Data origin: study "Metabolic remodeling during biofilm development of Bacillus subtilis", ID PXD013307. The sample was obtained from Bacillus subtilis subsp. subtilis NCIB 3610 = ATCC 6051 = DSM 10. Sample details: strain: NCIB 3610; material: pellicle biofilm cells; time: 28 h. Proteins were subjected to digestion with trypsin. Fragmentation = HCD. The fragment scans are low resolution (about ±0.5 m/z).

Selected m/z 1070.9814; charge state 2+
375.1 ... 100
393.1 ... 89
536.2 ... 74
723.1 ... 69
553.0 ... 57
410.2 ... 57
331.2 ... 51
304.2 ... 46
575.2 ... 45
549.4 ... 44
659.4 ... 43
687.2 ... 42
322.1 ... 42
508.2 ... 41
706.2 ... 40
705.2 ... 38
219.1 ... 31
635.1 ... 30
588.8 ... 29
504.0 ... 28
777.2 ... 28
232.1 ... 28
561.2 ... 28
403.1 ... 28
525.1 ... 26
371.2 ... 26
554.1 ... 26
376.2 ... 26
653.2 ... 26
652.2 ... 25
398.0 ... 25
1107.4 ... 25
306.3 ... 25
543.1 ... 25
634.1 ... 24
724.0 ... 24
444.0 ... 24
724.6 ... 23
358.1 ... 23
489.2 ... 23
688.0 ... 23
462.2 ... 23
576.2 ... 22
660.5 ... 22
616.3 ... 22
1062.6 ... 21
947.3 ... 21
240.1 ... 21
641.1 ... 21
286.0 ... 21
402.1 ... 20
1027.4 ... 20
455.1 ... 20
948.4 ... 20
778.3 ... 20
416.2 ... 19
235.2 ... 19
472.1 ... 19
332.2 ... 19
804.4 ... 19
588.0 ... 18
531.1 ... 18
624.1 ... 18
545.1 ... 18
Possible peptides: {"SSM[Oxidation]AC[Carbamidomethyl]VALPTC[Carbamidomethyl]GLAMAEAER": "99%"}
Modified residues: oxidation on M3, carbamidomethylation on C5 and carbamidomethylation on C11 | Chemical formula: C85H145N25O31S4 | Calculated monoisotopic mass: 2139.9421 Da | Cleavages seen: 15 of 19 | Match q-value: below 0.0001 | Organism: Bacillus subtilis | Precursor neutral mass: 2139.948 Da | Residues the ladder does not order: S2-M3, P9-T10, G12-L13, E19-R20
Peaks accounted for: 375.1 = y3; 393.1 = b4; 723.1 = b7; 553.0 = b5; 304.2 = y2; 575.2 = y5; 322.1 = b3; 706.2 = y6; 705.2 = b7-H2O; 504.0 = y4; 777.2 = y7; 525.1 = a5; 554.1 = b5 iso1; 376.2 = y3 iso1; 653.2 = y12²⁺; 652.2 = b6; 1107.4 = y10; 634.1 = b6-H2O; 724.0 = b7 iso1; 358.1 = y3-NH3; 576.2 = y5 iso1; 947.3 = y9; 286.0 = y2-H2O; 1027.4 = y19²⁺; 624.1 = a6